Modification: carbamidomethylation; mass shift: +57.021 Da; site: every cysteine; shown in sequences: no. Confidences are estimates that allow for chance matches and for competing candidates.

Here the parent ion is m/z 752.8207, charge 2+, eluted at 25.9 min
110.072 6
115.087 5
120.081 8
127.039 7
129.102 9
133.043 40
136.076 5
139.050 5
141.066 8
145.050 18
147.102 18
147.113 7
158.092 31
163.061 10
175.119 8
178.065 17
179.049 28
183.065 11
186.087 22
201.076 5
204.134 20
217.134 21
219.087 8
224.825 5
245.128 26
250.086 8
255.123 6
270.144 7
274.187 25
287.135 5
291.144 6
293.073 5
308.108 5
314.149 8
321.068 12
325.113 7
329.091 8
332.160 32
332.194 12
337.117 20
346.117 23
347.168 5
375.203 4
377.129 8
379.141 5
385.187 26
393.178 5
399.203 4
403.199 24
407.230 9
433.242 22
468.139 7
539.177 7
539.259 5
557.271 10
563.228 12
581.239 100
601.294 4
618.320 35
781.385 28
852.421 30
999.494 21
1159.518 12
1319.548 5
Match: NACCFAYGQTGAGK (confident, 99%)
Modified residues: only the fixed ones | Chemical formula: C62H93N19O21S2 | Calculated mass: 1503.6235 Da | Error: +2.2 ppm | Intensity explained: 40% | Cleavages seen: 10 of 13 | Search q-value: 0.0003 | Order not fixed by the main ion series: N1-A2, G8-Q9, G11-A12
Labelled peaks:
110.072 6 ?
115.087 5 ?
120.081 8 imm. F
127.039 7 ?
129.102 9 y1-H2O
133.043 40 imm. C(cam)
136.076 5 imm. Y
139.050 5 ?
141.066 8 ?
145.050 18 ?
147.102 18 ?
147.113 7 y1
158.092 31 a2
163.061 10 ?
175.119 8 ?
178.065 17 ?
179.049 28 ?
183.065 11 ?
186.087 22 b2
201.076 5 ?
204.134 20 y2
217.134 21 ?
219.087 8 ?
224.825 5 ?
245.128 26 ?
250.086 8 ?
255.123 6 ?
270.144 7 ?
274.187 25 ?
287.135 5 int(GQT)
291.144 6 ?
293.073 5 ?
308.108 5 ?
314.149 8 ?
321.068 12 ?
325.113 7 ?
329.091 8 b3-NH3
332.160 32 ?
332.194 12 y4
337.117 20 ?
346.117 23 b3
347.168 5 ?
375.203 4 ?
377.129 8 ?
379.141 5 int(CFA)
385.187 26 ?
393.178 5 ?
399.203 4 ?
403.199 24 ?
407.230 9 ?
433.242 22 y5
468.139 7 int(CCF)
539.177 7 int(ACCF)
539.259 5 ?
557.271 10 ?
563.228 12 ?
581.239 100 ?
601.294 4 y7-NH3
618.320 35 y7
781.385 28 y8
852.421 30 y9
999.494 21 y10
1159.518 12 y11
1319.548 5 y12

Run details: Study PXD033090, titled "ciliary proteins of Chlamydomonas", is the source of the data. The sample was obtained from Chlamydomonas reinhardtii. Conditions of this sample: strain: 21gr (CC-1690, mt+); genotype: wild type; material: cilia. Digest: trypsin. Which instrument and fragmentation? Q Exactive HF and HCD.